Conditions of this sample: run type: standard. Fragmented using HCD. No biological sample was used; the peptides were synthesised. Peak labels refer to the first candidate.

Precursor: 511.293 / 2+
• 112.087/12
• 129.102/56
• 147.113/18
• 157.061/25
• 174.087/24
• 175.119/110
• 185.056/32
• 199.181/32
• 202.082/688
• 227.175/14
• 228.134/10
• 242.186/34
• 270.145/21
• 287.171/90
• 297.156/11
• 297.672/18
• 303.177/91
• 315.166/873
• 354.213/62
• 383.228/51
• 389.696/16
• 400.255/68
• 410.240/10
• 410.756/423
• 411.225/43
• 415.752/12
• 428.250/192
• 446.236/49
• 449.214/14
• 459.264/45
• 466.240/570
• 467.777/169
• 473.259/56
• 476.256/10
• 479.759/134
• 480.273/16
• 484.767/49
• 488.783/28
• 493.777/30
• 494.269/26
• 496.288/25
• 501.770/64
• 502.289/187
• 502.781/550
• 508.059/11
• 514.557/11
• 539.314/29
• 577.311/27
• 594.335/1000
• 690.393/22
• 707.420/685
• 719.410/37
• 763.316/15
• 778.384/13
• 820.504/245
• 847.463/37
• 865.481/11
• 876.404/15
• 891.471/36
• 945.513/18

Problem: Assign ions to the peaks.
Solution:
m/z 175.119: y1
m/z 303.177: y2
m/z 466.240: y3
m/z 594.335: y4
m/z 297.672: y4²⁺
m/z 707.420: y5
m/z 354.213: y5²⁺
m/z 820.504: y6
m/z 410.756: y6²⁺
m/z 467.777: y7²⁺
m/z 202.082: b2
m/z 315.166: b3
m/z 428.250: b4
m/z 719.410: b6
m/z 847.463: b7
m/z 449.214: y3-NH3
m/z 577.311: y4-NH3
m/z 690.393: y5-NH3
m/z 459.264: y7-NH3²⁺
m/z 185.056: b2-NH3
m/z 297.156: b3-H2O
m/z 410.240: b4-H2O
m/z 411.225: b4-NH3
m/z 539.314: b5-NH3
m/z 174.087: a2
m/z 287.171: a3
m/z 400.255: a4
m/z 502.289: p-H2O²⁺
m/z 502.781: p-NH3²⁺
m/z 199.181: int LI-CO
m/z 227.175: int LI
m/z 228.134: int NL
m/z 242.186: int IK
m/z 112.087: imm R-NH3

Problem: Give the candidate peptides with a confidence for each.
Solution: {"SNLIKYQR": "99%"}